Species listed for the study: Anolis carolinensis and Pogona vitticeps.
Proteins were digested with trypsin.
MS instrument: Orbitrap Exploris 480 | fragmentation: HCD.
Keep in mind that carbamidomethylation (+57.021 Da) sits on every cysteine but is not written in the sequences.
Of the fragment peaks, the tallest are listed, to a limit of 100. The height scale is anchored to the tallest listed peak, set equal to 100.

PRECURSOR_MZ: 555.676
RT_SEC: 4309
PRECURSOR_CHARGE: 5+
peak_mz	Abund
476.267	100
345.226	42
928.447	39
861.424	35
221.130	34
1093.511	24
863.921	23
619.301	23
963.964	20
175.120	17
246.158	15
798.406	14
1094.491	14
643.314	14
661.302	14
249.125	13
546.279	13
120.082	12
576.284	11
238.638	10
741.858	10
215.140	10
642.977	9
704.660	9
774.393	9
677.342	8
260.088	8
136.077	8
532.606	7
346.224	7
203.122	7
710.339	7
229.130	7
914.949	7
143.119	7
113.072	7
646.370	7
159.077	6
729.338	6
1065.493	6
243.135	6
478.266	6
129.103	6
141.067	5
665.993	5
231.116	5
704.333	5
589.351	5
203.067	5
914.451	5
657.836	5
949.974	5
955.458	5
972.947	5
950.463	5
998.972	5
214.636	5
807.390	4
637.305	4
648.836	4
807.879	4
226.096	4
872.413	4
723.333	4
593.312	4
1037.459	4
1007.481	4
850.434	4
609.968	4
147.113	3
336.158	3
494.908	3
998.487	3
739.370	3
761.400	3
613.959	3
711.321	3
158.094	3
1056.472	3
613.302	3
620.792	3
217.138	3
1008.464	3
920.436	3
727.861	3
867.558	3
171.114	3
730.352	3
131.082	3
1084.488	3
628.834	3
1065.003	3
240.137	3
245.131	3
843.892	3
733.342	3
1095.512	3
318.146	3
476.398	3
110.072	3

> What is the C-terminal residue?
The residue is arginine (R).

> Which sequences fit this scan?
IENHEGVRRFDEIMEASDGIMVAR (prob. 0.99)

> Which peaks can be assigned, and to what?
476.267: y4
345.226: y3
928.447: b15++
1093.511: b19++
863.921: b14++
619.301: b15+++
963.964: b16++
175.120: y1
246.158: y2
798.406: b13++
643.314: b16+++ M+1
120.082: imm(F)
576.284: b14+++
238.638: y4++
741.858: b12++
215.140: a2
642.977: b16+++
677.342: b11++
260.088: int SDG
532.606: b13+++
203.122: int MV-CO
710.339: b18+++
229.130: y2-NH3
143.119: int GI-CO
646.370: y6
159.077: int AS
729.338: b19+++
243.135: b2
141.067: int AS-H2O
665.993: y17+++
231.116: int MV
589.351: y5
203.067: int SD
955.458: b16-NH3++
998.972: b17-NH3++
1007.481: b17++
494.908: b12+++
998.487: y17++
761.400: y7
613.959: y16+++
158.094: y1-NH3
1056.472: b18-NH3++
217.138: int IM-CO
920.436: y16++
171.114: int GI
131.082: int AS-CO
1084.488: b19-H2O++
1065.003: b18++
245.131: int IM
733.342: b12-NH3++
110.072: imm(H)

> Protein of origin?
Pyruvate kinase (PKM, A0ABM5EXZ5, Pogona vitticeps), residues 309 to 332.